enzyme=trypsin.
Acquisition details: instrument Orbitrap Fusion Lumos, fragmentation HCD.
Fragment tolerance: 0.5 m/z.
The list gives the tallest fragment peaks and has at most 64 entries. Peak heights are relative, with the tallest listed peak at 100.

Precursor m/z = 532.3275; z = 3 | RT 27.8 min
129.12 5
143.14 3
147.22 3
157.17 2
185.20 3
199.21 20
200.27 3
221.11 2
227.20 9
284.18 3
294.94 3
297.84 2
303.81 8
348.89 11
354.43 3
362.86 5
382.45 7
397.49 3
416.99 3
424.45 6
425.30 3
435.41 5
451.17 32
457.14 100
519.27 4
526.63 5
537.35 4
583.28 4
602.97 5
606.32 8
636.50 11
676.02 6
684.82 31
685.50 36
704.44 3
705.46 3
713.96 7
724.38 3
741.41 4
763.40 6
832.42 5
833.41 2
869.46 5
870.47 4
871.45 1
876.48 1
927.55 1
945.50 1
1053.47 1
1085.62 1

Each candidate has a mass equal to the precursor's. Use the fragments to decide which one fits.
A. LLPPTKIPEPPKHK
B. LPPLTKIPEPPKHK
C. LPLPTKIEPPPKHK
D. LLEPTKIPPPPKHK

A

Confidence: high
Peak identities:
129.12  y1-H2O
147.22  y1
199.21  a2
227.20  b2
284.18  y2
303.81  y5++
382.45  b7++
416.99  y7++
451.17  y12-H2O+++
457.14  y12+++
537.35  y9++
606.32  y5
636.50  y11++
684.82  y12++
741.41  y13++
763.40  b7
832.42  y7
833.41  y7 iso1
945.50  y8